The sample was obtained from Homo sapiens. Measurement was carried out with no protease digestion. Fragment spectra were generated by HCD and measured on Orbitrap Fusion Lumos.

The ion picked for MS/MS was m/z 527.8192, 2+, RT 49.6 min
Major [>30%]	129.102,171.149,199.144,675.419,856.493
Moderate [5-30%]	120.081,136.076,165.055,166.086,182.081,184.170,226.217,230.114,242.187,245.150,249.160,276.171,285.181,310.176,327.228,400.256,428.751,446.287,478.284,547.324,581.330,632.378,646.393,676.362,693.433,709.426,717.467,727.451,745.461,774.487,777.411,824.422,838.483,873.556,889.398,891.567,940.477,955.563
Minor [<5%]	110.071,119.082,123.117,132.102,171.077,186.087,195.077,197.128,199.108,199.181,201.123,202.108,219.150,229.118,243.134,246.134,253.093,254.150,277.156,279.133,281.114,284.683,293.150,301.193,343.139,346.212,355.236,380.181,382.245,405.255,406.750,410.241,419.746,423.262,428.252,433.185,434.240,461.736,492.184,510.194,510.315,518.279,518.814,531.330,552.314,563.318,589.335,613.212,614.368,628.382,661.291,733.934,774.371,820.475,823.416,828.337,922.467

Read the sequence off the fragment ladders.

Charge 2+ and m/z 527.8192 put the neutral mass of the precursor at 1053.624 Da.

Series: y; read from: C-terminus; start: water plus a proton (19.018):
y1 182.081: +163.063 = Y
y2 310.176: +128.095 = K
y3 423.262: +113.086 = L/I
y5 581.330: +158.068 = tentatively A + S, or G + T, order unknown
y6 709.426: +128.096 = K
y7 856.493: +147.067 = F
y8 955.563: +99.070 = V
MH+ minus the last y ion: 99.07 = V

We read the b series from the N-terminus, starting from a proton (1.007):
b2 199.144: +198.137 = tentatively V + V
b3 346.212: +147.068 = F
b5 531.330: +185.118 = tentatively G + K, order unknown
b6 632.378: +101.048 = T
b7 745.461: +113.083 = L/I
b8 873.556: +128.095 = K
Last b ion to MH+ minus water: 163.06 = Y

The complement of y 581.330 lies 57.02 from b 531.330: G

Match = VVFKGTLKY, mass (calc.) = 1053.622 Da. The masses do not tell L from I, so that choice is not read from the ladders.

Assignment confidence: 0.99
Matched peaks:
856.49	y_7
171.15	a_2
199.14	b_2
581.33	y_5
709.43	y_6
136.08	Imm-Y
182.08	y_1
428.75	y_7 2+
745.46	b_7
955.56	y_8
120.08	Imm-F
478.28	y_8 2+
310.18	y_2
276.17	int. FK
727.45	b_7-H2O
400.26	int. KGTL
632.38	b_6
717.47	a_7
873.56	b_8
838.48	y_7-H2O
242.19	int. LK
346.21	b_3
434.24	int. FKGT
518.81	p-H2O 2+
293.15	y_2-NH3
614.37	b_6-H2O
563.32	y_5-H2O
423.26	y_3
531.33	b_5
419.75	y_7-H2O 2+